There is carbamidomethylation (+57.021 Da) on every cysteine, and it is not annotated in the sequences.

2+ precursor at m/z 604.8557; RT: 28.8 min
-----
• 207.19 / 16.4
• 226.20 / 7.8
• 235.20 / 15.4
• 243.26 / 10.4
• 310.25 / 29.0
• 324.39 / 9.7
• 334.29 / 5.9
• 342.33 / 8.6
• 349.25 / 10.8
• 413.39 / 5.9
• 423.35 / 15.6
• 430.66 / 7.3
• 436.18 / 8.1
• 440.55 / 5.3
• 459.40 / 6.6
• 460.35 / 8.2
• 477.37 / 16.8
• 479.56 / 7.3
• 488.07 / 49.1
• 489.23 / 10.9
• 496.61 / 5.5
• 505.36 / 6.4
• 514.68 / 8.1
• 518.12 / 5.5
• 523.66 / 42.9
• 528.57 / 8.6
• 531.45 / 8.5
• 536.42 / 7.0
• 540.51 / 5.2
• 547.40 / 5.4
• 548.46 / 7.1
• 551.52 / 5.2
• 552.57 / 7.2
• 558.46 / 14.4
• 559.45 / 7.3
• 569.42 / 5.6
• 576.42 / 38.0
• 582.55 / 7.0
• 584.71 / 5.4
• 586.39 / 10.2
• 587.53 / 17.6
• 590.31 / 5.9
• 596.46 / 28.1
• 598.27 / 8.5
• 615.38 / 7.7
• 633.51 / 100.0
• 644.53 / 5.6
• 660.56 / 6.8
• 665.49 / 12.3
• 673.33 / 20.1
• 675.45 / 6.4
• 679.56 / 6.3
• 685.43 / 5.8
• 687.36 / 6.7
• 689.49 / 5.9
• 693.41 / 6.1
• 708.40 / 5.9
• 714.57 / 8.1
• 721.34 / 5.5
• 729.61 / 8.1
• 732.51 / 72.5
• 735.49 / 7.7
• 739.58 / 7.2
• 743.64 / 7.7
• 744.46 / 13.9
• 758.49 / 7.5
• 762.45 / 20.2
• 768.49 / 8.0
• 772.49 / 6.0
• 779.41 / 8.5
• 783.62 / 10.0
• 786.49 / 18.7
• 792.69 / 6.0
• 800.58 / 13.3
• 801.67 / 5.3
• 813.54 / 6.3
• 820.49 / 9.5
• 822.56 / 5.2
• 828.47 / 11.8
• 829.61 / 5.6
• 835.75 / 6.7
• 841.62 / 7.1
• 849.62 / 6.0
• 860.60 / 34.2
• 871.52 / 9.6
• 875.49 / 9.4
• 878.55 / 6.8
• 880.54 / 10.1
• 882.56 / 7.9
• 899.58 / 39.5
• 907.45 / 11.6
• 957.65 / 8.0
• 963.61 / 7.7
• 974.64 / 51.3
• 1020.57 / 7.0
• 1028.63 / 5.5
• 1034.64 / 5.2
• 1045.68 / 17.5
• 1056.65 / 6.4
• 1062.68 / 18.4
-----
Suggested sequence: YANKVPLLYK (0.99)
Modifications: none; Elemental formula: C59H93N13O14; Theoretical neutral mass: 1207.6965 Da; Error: +0.3 ppm; Bond coverage: 9 of 9; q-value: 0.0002; Residues whose order the peaks leave open: none
Fragment matches:
ion	m/z
y5	633.51
y6	732.51
y8	974.64
y8^2	488.07
y9^2	523.66
b8	899.58
b5	576.42
y7	860.60
y2	310.25
b6	673.33
b7	786.49
b9	1062.68
y9	1045.68
b4	477.37
a2	207.19
y3	423.35
b2	235.20
b3	349.25
b4-17	460.35
b7-18	768.49
y8-17	957.65
b8-17	882.56
a7	758.49
y4	536.42
y9-17	1028.63
a9	1034.64

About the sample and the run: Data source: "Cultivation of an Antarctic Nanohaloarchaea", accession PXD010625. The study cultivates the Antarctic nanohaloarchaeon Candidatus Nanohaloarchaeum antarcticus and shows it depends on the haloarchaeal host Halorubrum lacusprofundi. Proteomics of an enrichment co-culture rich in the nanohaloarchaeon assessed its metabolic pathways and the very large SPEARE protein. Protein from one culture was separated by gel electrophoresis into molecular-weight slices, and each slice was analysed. Sample conditions: run type: fraction series; organism: Candidatus Nanohaloarchaeum antarcticus with Halorubrum lacusprofundi (enrichment co-culture); material: cells (whole cell protein extract); extract: SDS-PAGE gel slice, in-gel trypsin digest; fraction: gel slice 52-95 kDa. The protein sample was treated with trypsin for digestion. Source instrument: Orbitrap Fusion Lumos. Fragment m/z values are accurate only to about 0.5.